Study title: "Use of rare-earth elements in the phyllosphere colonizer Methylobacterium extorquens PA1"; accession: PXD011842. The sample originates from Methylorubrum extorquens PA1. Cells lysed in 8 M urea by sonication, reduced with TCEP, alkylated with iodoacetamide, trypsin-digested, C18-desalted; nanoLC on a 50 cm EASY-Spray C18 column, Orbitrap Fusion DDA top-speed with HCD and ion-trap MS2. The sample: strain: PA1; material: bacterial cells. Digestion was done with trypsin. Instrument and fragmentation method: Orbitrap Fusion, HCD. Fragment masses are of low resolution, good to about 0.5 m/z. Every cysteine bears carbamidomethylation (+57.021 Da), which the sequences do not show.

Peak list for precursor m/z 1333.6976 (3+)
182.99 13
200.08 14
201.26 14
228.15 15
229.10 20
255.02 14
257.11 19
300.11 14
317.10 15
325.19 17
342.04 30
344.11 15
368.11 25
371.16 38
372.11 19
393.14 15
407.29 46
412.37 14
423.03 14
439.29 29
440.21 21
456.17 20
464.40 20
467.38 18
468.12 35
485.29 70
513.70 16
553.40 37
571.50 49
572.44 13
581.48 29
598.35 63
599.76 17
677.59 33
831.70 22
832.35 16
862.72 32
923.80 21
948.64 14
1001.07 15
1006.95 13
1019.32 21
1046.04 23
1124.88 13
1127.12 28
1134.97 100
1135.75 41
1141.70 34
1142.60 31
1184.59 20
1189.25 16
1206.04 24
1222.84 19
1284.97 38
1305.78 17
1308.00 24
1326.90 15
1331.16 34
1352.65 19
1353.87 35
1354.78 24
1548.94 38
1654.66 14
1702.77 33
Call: LDAANLPPLVSWGTSPEDIVSILGTVPDPAQIADENKR (60%)
Annotated peaks: 229.10 -> b2, 300.11 -> b3, 371.16 -> b4, 467.38 -> b5-H2O, 485.29 -> b5, 571.50 -> y10++, 581.48 -> b6-NH3, 598.35 -> b6, 677.59 -> y12++, 862.72 -> y16++, 1134.97 -> y32+++, 1141.70 -> y10, 1353.87 -> y12, 1354.78 -> y12 13C